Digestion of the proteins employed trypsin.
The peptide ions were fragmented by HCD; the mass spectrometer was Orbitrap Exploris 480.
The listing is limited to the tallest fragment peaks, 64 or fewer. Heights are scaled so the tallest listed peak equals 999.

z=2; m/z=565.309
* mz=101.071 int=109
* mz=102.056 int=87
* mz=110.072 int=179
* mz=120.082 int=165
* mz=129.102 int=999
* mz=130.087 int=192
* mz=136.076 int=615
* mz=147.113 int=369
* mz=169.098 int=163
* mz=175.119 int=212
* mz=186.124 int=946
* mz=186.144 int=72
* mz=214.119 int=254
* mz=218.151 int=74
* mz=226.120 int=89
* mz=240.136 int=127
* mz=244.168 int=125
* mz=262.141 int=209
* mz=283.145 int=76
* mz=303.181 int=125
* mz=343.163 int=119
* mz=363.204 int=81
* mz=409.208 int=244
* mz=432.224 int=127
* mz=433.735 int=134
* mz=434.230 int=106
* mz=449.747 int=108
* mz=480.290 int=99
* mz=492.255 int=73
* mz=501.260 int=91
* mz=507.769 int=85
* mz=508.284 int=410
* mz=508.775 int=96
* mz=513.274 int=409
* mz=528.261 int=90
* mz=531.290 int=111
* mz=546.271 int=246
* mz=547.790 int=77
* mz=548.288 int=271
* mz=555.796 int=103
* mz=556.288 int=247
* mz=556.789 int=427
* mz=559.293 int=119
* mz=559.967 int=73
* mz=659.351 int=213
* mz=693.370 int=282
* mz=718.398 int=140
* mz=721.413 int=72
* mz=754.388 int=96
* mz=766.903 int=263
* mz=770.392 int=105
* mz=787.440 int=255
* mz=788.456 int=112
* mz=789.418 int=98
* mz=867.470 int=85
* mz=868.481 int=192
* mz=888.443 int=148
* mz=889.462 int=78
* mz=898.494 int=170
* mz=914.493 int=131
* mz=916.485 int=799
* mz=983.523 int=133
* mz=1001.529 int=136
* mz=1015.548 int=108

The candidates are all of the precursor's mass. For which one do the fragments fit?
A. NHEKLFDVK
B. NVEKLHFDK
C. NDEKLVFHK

B
Matches (b and y ions) = 4 for A, 14 for B and 4 for C.

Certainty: high
Explained peaks:
129.10	y1-H2O
186.12	a2
916.49	y7
556.79	precursor-NH3 2+
508.28	y8 2+
147.11	y1
787.44	y6
214.12	b2
556.29	precursor-H2O 2+
546.27	y4
409.21	y3
659.35	y5
262.14	y2
868.48	b7
130.09	y1-NH3
110.07	immonium H
898.49	y7-H2O
120.08	immonium F
343.16	b3
449.75	y7-H2O 2+
1015.55	y8
528.26	y4-H2O
102.06	immonium E
492.26	b8 2+
721.41	b6